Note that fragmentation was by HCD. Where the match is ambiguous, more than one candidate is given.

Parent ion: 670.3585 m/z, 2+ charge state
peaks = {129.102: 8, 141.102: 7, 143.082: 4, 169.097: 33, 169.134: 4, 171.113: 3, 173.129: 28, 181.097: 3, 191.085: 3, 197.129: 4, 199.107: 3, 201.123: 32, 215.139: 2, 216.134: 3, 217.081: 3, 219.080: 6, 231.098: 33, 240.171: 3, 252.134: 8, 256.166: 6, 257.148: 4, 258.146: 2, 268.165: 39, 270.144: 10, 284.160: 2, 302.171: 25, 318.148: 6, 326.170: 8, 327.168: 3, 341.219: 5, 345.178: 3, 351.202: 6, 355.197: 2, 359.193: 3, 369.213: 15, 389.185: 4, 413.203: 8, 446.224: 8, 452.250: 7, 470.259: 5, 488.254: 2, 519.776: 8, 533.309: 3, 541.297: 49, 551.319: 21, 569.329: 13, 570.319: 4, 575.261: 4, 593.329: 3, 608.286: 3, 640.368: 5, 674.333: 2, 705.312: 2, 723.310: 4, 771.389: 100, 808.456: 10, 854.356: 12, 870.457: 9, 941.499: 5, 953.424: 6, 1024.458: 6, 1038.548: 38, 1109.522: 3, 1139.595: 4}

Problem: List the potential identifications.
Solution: SLTPAVPVESKPD
Match confidence: firm

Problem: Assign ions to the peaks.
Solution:
141.102,int PA-28
169.097,int PA
169.134,int VP-28
171.113,int AV
173.129,a2
181.097,int TP-18
197.129,int VP
199.107,int TP
201.123,b2
215.139,int LT
216.134,int SK
217.081,int ES
231.098,y2
252.134,int TPA-18
268.165,int PAV
270.144,int TPA
284.160,b3-18
302.171,b3
326.170,int PVE
327.168,int ESK-18
345.178,int ESK
359.193,y3
369.213,int TPAV
413.203,int PVES
446.224,y4
452.250,b5-18
470.259,b5
519.776,y10^2+
541.297,int PVESK
551.319,b6-18
569.329,b6
575.261,y5
593.329,int PAVPVE
674.333,y6
771.389,y7
870.457,y8
941.499,y9
1038.548,y10
1139.595,y11

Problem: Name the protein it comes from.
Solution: Calpastatin (CAST, P20810), residues 133 to 145.

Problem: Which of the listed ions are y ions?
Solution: y2, y3, y4, y5, y6, y7, y8, y9, y10 and y11.

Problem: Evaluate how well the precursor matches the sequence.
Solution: Calculated m/z: 670.3588; error: -0.5 ppm.

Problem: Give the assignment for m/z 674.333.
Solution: That peak, m/z 674.333, is y6: the last 6 residues (VESKPD), charge 1+.